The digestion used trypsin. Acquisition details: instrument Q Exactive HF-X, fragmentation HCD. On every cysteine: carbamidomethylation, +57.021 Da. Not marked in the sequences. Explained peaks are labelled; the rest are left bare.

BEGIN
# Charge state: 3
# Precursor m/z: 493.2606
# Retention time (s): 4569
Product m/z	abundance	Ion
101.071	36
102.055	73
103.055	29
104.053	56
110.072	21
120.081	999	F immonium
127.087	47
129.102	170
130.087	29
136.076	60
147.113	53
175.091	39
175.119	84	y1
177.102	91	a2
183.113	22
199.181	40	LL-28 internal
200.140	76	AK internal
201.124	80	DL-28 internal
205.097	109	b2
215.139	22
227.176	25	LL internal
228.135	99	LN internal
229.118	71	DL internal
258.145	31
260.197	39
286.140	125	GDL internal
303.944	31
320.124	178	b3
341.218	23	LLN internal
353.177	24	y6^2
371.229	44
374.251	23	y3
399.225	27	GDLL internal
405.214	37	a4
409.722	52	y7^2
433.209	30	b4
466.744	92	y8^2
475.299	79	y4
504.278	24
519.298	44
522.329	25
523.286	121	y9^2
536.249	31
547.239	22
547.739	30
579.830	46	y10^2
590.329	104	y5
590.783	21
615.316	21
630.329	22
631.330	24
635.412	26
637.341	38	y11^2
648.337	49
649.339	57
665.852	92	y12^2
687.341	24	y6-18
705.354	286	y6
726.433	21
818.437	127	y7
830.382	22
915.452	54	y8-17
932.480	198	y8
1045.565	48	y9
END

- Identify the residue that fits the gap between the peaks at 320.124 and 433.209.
  Between the peaks lies a gap of 113.085, matching leucine or isoleucine (L/I), for which the residue mass is 113.084.

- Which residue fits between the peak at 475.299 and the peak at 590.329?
  The gap equals 115.030 and corresponds to aspartate (D), which has a residue mass of 115.027.

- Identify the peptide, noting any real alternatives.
  FGDLLNIDDTAKR
Estimated confidence: 99%

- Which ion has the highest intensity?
  The peak at m/z 120.081 is assigned to F immonium, which represents the immonium ion of phenylalanine.

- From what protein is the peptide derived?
  Sorbin and SH3 domain-containing protein 1 (Sorbs1, Q62417), residues 1033 to 1045.

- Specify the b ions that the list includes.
  b2, b3 and b4.